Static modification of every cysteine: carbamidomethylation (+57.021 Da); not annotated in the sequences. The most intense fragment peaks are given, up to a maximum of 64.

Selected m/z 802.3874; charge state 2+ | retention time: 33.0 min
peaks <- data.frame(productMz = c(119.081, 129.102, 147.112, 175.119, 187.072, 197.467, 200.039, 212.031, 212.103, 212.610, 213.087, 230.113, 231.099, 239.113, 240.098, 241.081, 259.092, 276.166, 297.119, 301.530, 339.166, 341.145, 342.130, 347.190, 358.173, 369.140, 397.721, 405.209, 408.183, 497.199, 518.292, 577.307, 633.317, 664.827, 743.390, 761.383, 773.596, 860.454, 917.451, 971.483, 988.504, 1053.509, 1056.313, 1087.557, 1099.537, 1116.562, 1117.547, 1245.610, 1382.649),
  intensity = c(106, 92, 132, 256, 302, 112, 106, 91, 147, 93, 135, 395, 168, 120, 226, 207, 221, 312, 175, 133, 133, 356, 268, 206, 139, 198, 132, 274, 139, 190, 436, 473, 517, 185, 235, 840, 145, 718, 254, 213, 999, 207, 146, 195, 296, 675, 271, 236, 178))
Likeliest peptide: EETQQQVQDLETR (prob. 0.99)
Formula: C64H106N20O28 | Calculated mass: 1602.7485 Da | Precursor mass error: +7.3 ppm | Intensity explained: 57% | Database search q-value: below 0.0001 | Source protein: Homer protein homolog 3 (Homer3, Q99JP6) | Protein's organism: Mus musculus | Residues whose order the peaks leave open: T3-Q4
Assigned peaks: 175.119: y1, 212.103: int TQ-H2O, 230.113: int TQ, 231.099: a2, 241.081: b2-H2O, 259.092: b2, 276.166: y2, 342.130: b3-H2O, 358.173: int TQQ, 405.209: y3, 518.292: y4, 633.317: y5, 664.827: y11-NH3++, 761.383: y6, 860.454: y7, 971.483: y8-NH3, 988.504: y8, 1099.537: y9-NH3, 1116.562: y9
Looks chimeric with: EAGEQVASSPAEVAEK [z=2] - 147.112: y1, 347.190: y3, 743.390: y7, 917.451: y9, 1087.557: y11

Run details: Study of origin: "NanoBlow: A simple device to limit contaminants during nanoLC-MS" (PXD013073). The sample was sourced from Mus musculus. Recorded for this sample: material: brain tryptic digest; dose: 100 ng peptide injected. Enzyme: trypsin. Instrument = Q Exactive; fragmentation = HCD.